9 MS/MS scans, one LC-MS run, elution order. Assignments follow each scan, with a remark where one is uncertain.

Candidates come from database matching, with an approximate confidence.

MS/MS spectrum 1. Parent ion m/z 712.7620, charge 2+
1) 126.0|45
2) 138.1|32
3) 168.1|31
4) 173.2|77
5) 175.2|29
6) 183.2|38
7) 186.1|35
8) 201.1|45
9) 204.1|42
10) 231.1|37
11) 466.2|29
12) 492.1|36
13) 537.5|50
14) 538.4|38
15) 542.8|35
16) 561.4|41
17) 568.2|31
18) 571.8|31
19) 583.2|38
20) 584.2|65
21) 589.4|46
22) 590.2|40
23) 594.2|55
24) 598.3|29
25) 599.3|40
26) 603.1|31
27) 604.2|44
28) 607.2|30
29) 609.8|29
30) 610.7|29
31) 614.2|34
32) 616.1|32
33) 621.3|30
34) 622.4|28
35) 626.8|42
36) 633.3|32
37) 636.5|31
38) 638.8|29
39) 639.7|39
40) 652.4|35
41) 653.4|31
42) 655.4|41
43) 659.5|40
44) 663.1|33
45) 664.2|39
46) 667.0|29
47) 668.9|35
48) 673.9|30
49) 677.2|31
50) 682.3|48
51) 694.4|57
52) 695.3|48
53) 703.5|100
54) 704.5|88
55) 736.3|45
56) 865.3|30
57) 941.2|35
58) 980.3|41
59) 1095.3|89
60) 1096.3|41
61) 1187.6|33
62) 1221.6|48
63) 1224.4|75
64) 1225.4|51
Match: VTEDDEDEDDDK
Confidence: 99%
Calculated monoisotopic mass: 1423.5111 Da; Mass error: -1.1 ppm; Protein: Testican-1 (SPOCK1, Q08629); Cleavage: one end was not made by the enzyme
Fragment assignments: precursor-18(2+) at 703.5; y9 at 1095.3; a2 at 173.2; y10 at 1224.4; y10+i at 1225.4; y6 at 736.3; b2 at 201.1; y8 at 980.3; y9+i at 1096.3; y4 at 492.1; y5 at 621.3; y7 at 865.3

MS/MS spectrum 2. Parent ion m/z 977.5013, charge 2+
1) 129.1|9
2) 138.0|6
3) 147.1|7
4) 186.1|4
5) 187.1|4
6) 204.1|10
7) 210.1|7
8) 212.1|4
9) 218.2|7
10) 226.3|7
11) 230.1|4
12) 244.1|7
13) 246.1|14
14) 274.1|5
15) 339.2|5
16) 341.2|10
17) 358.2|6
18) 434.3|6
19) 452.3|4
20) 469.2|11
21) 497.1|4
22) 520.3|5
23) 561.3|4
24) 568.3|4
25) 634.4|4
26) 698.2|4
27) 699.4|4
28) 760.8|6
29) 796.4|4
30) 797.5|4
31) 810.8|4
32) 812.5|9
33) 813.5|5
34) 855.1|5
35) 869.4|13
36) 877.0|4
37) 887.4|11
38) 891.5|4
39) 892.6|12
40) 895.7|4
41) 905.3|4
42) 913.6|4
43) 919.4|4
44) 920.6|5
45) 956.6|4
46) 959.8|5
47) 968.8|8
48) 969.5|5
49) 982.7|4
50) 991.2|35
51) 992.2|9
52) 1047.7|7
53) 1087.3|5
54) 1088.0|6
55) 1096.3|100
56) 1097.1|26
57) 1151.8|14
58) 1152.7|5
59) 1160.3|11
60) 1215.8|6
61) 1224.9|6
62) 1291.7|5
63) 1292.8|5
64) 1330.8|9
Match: SETKDLLFRDDTVCLAK
Confidence: 60%
Fragment assignments: y15(2+) or b15(2+) at 869.4; b14(2+) at 812.5; y1-18 at 129.1; precursor-18(2+) at 968.8; y1 at 147.1; y2 at 218.2; y4 at 434.3; b5 at 561.3; y6 at 634.4

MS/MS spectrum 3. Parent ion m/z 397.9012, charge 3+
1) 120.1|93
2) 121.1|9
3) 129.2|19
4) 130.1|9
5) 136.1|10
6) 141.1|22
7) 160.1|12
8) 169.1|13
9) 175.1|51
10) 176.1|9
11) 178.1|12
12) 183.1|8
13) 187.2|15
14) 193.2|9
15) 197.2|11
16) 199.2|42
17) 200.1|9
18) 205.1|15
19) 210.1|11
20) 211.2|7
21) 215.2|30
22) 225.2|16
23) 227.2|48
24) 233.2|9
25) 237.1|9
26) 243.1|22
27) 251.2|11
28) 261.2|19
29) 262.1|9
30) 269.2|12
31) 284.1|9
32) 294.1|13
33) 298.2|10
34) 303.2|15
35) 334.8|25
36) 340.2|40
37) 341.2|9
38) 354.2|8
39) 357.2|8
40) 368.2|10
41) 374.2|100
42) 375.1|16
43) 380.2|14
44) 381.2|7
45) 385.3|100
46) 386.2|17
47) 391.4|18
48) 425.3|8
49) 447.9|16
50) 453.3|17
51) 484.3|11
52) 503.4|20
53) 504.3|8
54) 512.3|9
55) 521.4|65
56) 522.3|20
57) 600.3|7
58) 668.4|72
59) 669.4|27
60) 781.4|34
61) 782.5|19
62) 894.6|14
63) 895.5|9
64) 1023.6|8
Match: APELLFFAKR
Confidence: 99%
Calculated monoisotopic mass: 1190.6812 Da; Mass error: +0.5 ppm; Protein: Albumin (ALB, P02768); Cleavage: one end was not made by the enzyme
Fragment assignments: y3 at 374.2; imm(F) at 120.1; y5 at 668.4; y4 at 521.4; y1 at 175.1; y6 at 781.4; y5+i at 669.4; y5(2+) at 334.8; a2 at 141.1; y4+i at 522.3; y4(2+) or y6(3+) at 261.2; y6+i at 782.5; y6(2+) at 391.4; y7(2+) at 447.9; y3+i at 375.1; y2 at 303.2; y7 at 894.6; b2 at 169.1; b3 at 298.2; y7+i at 895.5; y8(2+) at 512.3; y3-17 at 357.2; y8 at 1023.6

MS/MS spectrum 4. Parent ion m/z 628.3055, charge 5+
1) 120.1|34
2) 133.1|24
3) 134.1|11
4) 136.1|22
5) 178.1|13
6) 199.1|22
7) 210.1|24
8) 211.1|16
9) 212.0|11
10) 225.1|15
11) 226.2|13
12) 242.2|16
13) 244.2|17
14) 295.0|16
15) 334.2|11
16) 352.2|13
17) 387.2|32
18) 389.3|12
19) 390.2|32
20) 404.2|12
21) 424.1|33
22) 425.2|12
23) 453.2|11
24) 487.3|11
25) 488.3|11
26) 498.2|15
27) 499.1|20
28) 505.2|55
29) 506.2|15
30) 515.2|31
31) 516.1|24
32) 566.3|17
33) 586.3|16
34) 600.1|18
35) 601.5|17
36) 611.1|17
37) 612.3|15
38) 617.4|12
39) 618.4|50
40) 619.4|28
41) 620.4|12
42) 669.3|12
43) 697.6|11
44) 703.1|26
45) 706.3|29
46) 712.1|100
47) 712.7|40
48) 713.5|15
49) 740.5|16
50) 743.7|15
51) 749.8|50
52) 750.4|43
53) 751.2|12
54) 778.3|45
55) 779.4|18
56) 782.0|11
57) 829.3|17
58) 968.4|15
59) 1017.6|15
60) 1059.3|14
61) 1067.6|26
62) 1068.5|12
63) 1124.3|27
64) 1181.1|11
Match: HSTIFENLANKADRDQ[Deamidated]YELLC[Carbamidomethyl]LDNTR
Confidence: 15%
Other possibilities: HSTIFENLAN[Deamidated]KADRDQYELLC[Carbamidomethyl]LDNTR, probability 15%; HSTIFENLANKADR[Deamidated]DQYELLC[Carbamidomethyl]LDNTR, probability 5%
The site of the modification is ambiguous.
Fragment assignments for the leading candidate: b18(3+) at 712.1; y4 at 505.2; y5 at 618.4; b19(3+) at 749.8; y6 at 778.3; imm(F) at 120.1; y3 at 390.2; b19(2+) at 1124.3; b18(2+) at 1067.6; imm(Y) at 136.1; y6+i at 779.4; b7 at 829.3; b5 at 586.3; y4+i at 506.2; b2 at 225.1

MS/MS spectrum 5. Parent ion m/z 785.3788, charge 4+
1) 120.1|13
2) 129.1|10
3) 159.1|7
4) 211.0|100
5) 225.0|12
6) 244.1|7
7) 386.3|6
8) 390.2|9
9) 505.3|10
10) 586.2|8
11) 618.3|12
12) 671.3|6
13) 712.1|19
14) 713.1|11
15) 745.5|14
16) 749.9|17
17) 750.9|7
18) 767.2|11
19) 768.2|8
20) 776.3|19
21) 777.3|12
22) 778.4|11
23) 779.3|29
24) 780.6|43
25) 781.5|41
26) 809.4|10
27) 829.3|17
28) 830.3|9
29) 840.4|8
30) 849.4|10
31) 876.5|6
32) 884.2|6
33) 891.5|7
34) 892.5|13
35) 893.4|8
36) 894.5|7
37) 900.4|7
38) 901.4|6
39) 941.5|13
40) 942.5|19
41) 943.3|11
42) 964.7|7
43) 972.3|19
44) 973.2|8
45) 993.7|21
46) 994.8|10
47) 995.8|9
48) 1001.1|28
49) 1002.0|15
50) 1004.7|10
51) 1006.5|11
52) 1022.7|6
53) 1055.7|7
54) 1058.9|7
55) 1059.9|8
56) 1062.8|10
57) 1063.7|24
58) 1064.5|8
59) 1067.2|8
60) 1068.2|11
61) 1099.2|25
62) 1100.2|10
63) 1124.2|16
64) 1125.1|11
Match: HSTIFENLANKADRDQ[Deamidated]YELLC[Carbamidomethyl]LDNTR as its M+1 isotope
Confidence: 50%
Other possibilities: HSTIFENLAN[Deamidated]KADRDQ[Deamidated]YELLC[Carbamidomethyl]LDNTR, probability 25%; HSTIFENLANKADR[Deamidated]DQ[Deamidated]YELLC[Carbamidomethyl]LDNTR, probability 10%
Protein: Serotransferrin (TF, P02787)
Fragment assignments for the leading candidate: b4-18(2+) at 211.0; precursor-18(4+) at 780.6; y25(3+) at 1001.1; b8 at 942.5; b7 at 829.3; b19(2+) at 1124.2; imm(F) at 120.1; b2 at 225.0; y5 at 618.3; y4 at 505.3; y13(2+) at 849.4; b7+i at 830.3; y3 at 390.2; b5 at 586.2; y22(3+) at 900.4; y7 at 891.5; y16(3+) at 671.3

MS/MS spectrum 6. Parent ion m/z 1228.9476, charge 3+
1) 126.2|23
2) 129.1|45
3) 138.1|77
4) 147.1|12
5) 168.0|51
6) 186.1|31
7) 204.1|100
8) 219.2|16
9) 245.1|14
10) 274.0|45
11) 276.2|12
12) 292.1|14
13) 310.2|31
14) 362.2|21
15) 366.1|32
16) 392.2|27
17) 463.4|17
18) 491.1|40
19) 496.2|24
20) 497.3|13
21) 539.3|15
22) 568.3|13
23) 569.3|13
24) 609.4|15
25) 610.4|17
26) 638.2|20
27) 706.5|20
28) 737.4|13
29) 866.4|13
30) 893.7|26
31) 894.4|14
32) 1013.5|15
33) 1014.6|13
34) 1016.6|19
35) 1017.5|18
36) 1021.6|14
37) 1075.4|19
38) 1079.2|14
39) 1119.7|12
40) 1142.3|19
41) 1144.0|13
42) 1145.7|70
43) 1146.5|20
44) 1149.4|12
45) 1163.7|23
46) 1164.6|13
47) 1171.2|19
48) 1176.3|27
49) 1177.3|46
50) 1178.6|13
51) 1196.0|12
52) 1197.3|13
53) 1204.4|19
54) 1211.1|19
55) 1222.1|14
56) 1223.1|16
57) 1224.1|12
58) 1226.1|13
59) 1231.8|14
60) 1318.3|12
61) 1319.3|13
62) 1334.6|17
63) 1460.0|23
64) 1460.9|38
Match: VFDEFKPLVEEPQNLIKQNC[Carbamidomethyl]ELFEQLGEYK as its M+1 isotope
Confidence: 80%
Fragment assignments: y1-18 at 129.1; b4 at 491.1; y2 at 310.2; y19(2+) at 1176.3; b15(2+) or y14(2+) at 893.7; y4 at 496.2; y24(2+) at 1460.0; b3 at 362.2; b5 at 638.2; b9 at 1075.4; y8 at 1013.5; y2-18 at 292.1; y6 at 737.4; y7 at 866.4; y1 at 147.1

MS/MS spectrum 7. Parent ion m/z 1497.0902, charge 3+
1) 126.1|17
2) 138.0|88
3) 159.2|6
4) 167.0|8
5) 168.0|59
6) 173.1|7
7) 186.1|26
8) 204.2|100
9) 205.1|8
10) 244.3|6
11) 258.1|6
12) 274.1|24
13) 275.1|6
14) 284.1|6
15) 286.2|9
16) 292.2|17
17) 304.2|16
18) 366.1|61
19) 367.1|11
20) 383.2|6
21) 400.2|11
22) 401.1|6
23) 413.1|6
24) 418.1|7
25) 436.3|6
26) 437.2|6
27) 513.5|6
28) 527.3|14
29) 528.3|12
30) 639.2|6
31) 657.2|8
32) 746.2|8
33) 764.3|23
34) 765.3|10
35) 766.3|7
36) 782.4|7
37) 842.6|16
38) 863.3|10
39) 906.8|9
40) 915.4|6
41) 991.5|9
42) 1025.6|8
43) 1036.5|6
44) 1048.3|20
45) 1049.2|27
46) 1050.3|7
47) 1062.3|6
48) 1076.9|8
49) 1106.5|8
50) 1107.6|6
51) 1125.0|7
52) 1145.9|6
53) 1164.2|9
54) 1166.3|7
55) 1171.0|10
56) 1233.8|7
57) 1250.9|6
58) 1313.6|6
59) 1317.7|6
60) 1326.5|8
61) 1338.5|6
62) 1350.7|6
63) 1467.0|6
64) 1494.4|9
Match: WVNLPEESLLRPAYVVPWQDPWEPFYVAGGKVPTFDER as its M+2 isotope
Confidence: 60%
Fragment assignments: y6 at 764.3; y9 or y18(2+) at 1048.3; y2 at 304.2; b3 at 400.2; y6+i at 765.3; y7 at 863.3; y8 at 991.5; b2 at 286.2; y16(2+) at 906.8; y6-18 at 746.2; b22(2+) at 1338.5; a2 at 258.1

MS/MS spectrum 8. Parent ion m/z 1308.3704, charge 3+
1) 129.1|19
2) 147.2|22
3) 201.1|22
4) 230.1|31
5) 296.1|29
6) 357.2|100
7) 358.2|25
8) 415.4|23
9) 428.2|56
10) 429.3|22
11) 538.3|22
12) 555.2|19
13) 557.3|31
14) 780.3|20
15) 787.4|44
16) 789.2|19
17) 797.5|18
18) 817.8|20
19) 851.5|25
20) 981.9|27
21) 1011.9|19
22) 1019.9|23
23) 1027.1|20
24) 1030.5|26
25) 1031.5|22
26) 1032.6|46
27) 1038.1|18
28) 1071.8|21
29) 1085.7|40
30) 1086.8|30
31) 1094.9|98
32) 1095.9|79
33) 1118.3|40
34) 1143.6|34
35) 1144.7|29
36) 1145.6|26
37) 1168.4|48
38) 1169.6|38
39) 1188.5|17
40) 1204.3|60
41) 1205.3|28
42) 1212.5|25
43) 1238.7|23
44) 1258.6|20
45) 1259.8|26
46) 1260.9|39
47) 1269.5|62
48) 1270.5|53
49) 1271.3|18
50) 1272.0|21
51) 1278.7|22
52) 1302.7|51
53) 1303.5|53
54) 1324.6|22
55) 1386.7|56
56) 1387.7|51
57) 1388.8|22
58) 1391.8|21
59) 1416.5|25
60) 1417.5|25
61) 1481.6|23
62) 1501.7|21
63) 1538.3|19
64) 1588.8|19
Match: LSITGTYDLKSVLGQLGITKVFSN[Deamidated]GADLSGVTEEAPLK
Confidence: 90%
Calculated monoisotopic mass: 3922.0827 Da; Mass error: +1.7 ppm; Protein: Alpha-1-antitrypsin (SERPINA1, P01009)
Fragment assignments: y3 at 357.2; b21(2+) at 1094.9; b24(2+) at 1269.5; y35(3+) at 1204.3; y4 at 428.2; y14 at 1386.7; precursor-18(3+) at 1302.7; y14+i at 1387.7; b22(2+) at 1168.4; y20(2+) at 1032.6; y7 at 787.4; b21-18(2+) at 1085.7; y11 at 1143.6; y5 at 557.3; y11+i at 1144.7; y19(2+) at 981.9; y10 at 1030.5; b37(3+) at 1259.8; b8 at 851.5; y3+i at 358.2; y28(2+) at 1416.5; b4 at 415.4; y4+i at 429.3; b2 at 201.1; y1 at 147.2; y10+i at 1031.5; b12 at 1278.7; y15 at 1501.7; b13 at 1391.8; y12 at 1258.6; y1-18 at 129.1; y16 at 1588.8; b15(2+) at 789.2

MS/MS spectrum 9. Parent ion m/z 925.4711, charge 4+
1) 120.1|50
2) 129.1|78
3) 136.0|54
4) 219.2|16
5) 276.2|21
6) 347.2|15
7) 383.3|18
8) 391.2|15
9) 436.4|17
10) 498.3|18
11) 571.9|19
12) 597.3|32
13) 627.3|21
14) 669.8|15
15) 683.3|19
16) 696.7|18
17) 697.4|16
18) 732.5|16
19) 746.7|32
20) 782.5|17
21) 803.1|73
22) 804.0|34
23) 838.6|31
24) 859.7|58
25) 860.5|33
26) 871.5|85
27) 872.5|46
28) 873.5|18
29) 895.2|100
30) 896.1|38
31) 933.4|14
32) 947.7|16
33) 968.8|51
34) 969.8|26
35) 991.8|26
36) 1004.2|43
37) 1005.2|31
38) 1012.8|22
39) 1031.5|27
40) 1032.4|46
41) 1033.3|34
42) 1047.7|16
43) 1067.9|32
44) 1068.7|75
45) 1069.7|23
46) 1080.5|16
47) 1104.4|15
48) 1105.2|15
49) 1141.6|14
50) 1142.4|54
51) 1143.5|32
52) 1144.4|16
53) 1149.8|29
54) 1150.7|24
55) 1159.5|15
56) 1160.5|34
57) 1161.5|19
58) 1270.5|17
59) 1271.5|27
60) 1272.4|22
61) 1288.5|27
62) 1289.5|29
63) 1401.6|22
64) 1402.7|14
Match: FKDLGEENFKALVLIAFAQYLQQ[Deamidated]C[Carbamidomethyl]PFEDHVK
Confidence: 50%
Other possibilities: FKDLGEENFKALVLIAFAQYLQ[Deamidated]QC[Carbamidomethyl]PFEDHVK, probability 40%
The site of the modification is ambiguous.
Protein: Albumin (ALB, P02768)
Fragment assignments for the leading candidate: b16(2+) at 895.2; y7 at 871.5; y1-18 at 129.1; b14(2+) at 803.1; b15(2+) at 859.7; imm(Y) at 136.0; b17(2+) at 968.8; imm(F) at 120.1; y7+i at 872.5; b18(2+) at 1004.2; y9 at 1160.5; b16(3+) at 597.3; b19(2+) or b27(3+) at 1067.9; b13(2+) at 746.7; b20(2+) at 1149.8; y8 at 1031.5; y10 at 1288.5; y10-17 at 1271.5; y16(2+) at 991.8; y11 at 1401.6; y10-17+i at 1272.4; y5 at 627.3; b2 at 276.2; y9+i at 1161.5; y4 at 498.3; y3 at 383.3; y7(2+) at 436.4; y10-18 or b22(2+) at 1270.5; b9 at 1080.5; b18(3+) at 669.8; b3 at 391.2; y18(2+) at 1104.4; y11+i at 1402.7; b8 at 933.4

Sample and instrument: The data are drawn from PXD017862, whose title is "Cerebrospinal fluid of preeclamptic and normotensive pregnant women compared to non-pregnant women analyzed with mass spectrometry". This sample is of Homo sapiens origin. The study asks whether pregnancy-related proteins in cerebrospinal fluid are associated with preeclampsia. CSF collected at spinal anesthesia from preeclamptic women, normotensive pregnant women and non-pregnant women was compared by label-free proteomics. Sample details: material: cerebrospinal fluid. Proteins were digested with trypsin. Instrument and fragmentation method: Orbitrap Fusion Lumos, HCD. Fragment masses are of low resolution, good to about 0.5 m/z.